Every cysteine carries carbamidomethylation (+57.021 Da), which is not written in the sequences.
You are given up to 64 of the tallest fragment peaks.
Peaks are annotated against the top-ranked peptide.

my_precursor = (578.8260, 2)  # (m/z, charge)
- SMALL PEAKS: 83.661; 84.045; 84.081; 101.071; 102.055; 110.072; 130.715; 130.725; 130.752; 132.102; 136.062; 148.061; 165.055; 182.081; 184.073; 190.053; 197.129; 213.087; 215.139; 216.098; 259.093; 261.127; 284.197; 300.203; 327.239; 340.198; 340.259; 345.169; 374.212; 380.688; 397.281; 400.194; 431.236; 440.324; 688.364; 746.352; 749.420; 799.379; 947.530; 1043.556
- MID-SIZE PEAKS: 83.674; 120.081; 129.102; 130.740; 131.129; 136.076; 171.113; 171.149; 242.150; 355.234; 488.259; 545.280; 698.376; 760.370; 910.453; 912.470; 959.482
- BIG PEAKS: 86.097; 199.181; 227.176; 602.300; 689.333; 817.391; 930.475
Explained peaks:
374.212,y4
431.236,y5 +G
488.259,y6 +G
545.280,y7 +G
602.300,y8 +G
689.333,y9 +S
345.169,y9²⁺
760.370,y10 +A
380.688,y10²⁺
817.391,y11 +G
930.475,y12 +L
1043.556,y13 +L
227.176,b2 +LL
340.259,b3 +L
397.281,b4 +G
799.379,y11-H2O
400.194,y11-H2O²⁺
912.470,y12-H2O
199.181,a2
171.113,internal LG
216.098,internal GAS
242.150,internal LGA
284.197,internal LLG
355.234,internal LLGA
86.097,immonium L/I
Putative IDs:
- LLLGASGGGGGARA - firm, 99%
PTMs: none
Molecular formula: C48H85N17O16
Mass error: +1.2 ppm
Cleavages seen: 10 of 13
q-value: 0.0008
Stretches of unproven order: G11-A14

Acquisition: Species of origin: Homo sapiens. The study profiles MHC class I-presented peptides of human induced pluripotent stem cells to find pluripotency-associated peptides that could serve as shared tumor-specific antigens. Three iPSC lines were analysed either untreated or after interferon gamma treatment to raise MHC-I levels, each in two technical injections. Take into account that no protease digestion was applied to these peptides. The measurements were made on Q Exactive HF.